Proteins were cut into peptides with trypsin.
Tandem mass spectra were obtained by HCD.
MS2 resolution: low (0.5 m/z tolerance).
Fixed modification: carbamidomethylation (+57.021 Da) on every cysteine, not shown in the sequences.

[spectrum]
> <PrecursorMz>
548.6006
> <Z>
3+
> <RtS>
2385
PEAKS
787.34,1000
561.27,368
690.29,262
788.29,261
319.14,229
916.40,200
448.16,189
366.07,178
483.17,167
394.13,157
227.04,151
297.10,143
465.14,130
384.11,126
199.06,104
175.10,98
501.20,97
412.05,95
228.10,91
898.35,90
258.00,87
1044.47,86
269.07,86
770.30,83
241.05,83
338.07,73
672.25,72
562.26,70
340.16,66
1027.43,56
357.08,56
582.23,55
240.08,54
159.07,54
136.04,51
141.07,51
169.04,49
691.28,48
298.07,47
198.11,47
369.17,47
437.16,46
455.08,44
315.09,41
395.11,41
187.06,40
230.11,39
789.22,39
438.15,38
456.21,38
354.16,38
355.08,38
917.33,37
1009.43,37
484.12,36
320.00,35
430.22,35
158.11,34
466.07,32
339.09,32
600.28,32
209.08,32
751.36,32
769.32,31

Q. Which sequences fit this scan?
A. EGGASVVQEPELEGSR
Estimated confidence: 98%

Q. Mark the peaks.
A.
mz,ion
159.07,a_2
169.04,b_2-H2O
175.10,y_1
187.06,b_2
227.04,b_3-NH3
297.10,b_4-H2O
315.09,b_4
319.14,y_3
384.11,b_5-H2O
394.13,y_7²⁺
430.22,y_4-H2O
448.16,y_4
483.17,b_6-H2O
484.12,b_6-H2O 13C
501.20,b_6
561.27,y_5
562.26,y_5 13C
582.23,b_7-H2O
600.28,b_7
672.25,y_6-H2O
690.29,y_6
691.28,y_6 13C
769.32,y_7-H2O
770.30,y_7-NH3
787.34,y_7
788.29,y_7 13C
916.40,y_8
917.33,y_8 13C
1027.43,y_9-NH3
1044.47,y_9

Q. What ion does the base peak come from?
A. Identity of m/z 787.34: y_7 - the last 7 residues (PELEGSR), charge 1+.

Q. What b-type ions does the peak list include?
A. b2, b4, b6 and b7.

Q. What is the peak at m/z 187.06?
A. m/z 187.06 is assigned as b_2, that is, the first 2 residues (EG), charge 1+.

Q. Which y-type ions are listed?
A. y1, y3, y4, y5, y6, y7, y8 and y9.